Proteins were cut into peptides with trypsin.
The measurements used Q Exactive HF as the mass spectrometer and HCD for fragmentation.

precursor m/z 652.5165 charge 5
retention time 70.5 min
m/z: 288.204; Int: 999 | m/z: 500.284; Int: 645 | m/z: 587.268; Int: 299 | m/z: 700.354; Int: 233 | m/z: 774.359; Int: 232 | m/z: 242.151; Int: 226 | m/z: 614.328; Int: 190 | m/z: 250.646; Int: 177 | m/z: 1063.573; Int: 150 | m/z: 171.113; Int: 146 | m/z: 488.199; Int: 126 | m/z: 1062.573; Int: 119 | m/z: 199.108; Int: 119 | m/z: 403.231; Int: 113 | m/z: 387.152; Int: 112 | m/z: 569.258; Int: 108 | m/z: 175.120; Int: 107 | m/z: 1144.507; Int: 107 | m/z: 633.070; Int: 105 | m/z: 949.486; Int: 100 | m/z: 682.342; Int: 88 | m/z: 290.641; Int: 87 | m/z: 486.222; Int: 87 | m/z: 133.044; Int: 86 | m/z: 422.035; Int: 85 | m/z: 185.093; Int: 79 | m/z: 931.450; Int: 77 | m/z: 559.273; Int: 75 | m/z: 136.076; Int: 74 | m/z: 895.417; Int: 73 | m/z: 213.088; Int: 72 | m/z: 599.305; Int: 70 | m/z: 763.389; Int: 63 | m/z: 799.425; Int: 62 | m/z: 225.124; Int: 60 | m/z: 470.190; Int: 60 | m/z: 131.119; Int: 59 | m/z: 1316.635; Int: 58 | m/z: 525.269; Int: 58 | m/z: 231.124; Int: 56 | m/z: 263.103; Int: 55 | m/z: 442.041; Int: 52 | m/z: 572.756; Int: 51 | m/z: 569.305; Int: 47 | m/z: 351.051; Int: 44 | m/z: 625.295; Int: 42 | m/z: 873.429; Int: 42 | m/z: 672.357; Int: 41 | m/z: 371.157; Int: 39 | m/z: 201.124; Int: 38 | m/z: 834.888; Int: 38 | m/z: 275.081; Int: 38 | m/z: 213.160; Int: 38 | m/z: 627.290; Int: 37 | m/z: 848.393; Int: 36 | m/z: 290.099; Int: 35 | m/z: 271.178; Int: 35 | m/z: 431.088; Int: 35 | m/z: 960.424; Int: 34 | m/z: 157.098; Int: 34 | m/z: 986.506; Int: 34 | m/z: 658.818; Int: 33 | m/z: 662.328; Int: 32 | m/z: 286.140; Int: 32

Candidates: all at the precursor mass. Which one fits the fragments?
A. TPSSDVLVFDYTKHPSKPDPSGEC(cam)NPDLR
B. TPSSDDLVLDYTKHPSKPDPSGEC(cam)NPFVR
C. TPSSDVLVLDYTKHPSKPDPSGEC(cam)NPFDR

Candidate A. How many b and y ions does each candidate match? 17 for A, 4 for B and 7 for C.

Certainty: very strong, 99%
Annotated peaks:
m/z 288.204: y2
m/z 500.284: y4
m/z 587.268: b6
m/z 700.354: b7
m/z 774.359: y6
m/z 614.328: y5
m/z 250.646: y4++
m/z 171.113: a2
m/z 488.199: b5
m/z 199.108: b2
m/z 403.231: y3
m/z 387.152: internal PSSD
m/z 569.258: b6-H2O
m/z 175.120: y1
m/z 1144.507: y10
m/z 682.342: b7-H2O
m/z 486.222: internal PSSDV
m/z 133.044: Imm-C(cam)
m/z 185.093: internal PS
m/z 559.273: a6
m/z 136.076: Imm-Y
m/z 213.088: internal PD
m/z 599.305: internal PSSDVL
m/z 799.425: b8
m/z 470.190: b5-H2O
m/z 525.269: internal PSKPD
m/z 263.103: internal FD
m/z 572.756: y10++
m/z 672.357: a7
m/z 371.157: internal PSGE
m/z 834.888: y15++
m/z 275.081: internal C(cam)N
m/z 213.160: internal VL
m/z 290.099: internal SSD
m/z 271.178: y2-NH3
m/z 960.424: y8
m/z 157.098: internal PS-CO
m/z 286.140: b3